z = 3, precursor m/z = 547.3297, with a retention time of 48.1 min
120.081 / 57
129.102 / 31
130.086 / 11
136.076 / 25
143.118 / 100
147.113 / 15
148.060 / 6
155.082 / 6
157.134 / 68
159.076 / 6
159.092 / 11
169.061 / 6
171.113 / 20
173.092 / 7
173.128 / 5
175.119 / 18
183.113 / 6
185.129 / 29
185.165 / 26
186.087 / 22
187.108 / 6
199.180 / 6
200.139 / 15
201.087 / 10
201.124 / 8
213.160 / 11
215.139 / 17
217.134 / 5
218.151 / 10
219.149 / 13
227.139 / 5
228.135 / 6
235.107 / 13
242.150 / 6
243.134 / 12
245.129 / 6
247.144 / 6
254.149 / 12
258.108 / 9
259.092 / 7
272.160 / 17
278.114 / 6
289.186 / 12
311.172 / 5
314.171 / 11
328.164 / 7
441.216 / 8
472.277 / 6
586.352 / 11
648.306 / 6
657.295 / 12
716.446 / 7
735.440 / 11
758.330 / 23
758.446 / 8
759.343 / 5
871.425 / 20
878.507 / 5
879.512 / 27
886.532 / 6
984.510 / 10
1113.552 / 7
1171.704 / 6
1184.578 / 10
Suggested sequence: GIANITALKDQLLAAK - almost certain, 99%
Modified residues: none
Molecular formula: C73H130N20O22
Theoretical neutral mass: 1638.9669 Da
Precursor error: +0.3 ppm
Share of listed intensity explained: 32%
Cleavages seen: 8 of 15
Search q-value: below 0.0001
Protein: Spectrin alpha chain, non-erythrocytic 1 (Sptan1, P16546)
Species: Mus musculus
Termini: one end was not made by the enzyme
Peak annotations:
- 147.113: y1
- 218.151: y2
- 289.186: y3
- 758.446: y7
- 886.532: y8
- 1171.704: y11
- 586.352: y11²⁺
- 735.440: y14²⁺
- 171.113: b2
- 242.150: b3
- 129.102: y1-H2O
- 130.086: y1-NH3
- 200.139: y2-H2O
- 201.124: y2-NH3
- 272.160: y3-NH3
- 143.118: a2

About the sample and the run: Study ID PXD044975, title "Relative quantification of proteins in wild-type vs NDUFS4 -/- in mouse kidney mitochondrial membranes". Organism of origin: Mus musculus. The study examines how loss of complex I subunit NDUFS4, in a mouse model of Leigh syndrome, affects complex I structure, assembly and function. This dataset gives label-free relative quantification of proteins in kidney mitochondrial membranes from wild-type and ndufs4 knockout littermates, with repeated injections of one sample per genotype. Proteins were digested with trypsin. Spectra were recorded on Q Exactive HF using HCD fragmentation.